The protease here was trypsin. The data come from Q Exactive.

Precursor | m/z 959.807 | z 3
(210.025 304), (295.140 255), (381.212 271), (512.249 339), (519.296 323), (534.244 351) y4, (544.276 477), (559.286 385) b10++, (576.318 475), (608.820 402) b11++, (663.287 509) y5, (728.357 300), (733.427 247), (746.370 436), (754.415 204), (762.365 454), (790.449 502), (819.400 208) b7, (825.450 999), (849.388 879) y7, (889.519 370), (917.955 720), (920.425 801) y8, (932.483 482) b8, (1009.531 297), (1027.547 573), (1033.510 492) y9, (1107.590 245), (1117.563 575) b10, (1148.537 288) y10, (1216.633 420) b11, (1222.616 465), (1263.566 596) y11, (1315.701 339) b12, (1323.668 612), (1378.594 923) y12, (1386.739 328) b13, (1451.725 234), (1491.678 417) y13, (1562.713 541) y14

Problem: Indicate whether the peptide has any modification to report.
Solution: Reportable modification: yes; deamidation on N16 and carbamidomethylation on C24.

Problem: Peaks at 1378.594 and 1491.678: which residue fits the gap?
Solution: The residue matching the gap of 113.084 is leucine or isoleucine (L/I), residue mass 113.084.

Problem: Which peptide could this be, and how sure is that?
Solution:
1) YAREIEGIGQVVALDN[+0.9840]DLASVEAC[+57.0215]QR - 0.99

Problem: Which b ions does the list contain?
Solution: b7, b8, b10, b11, b12 and b13.

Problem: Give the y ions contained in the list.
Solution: y4, y5, y7, y8, y9, y10, y11, y12, y13 and y14.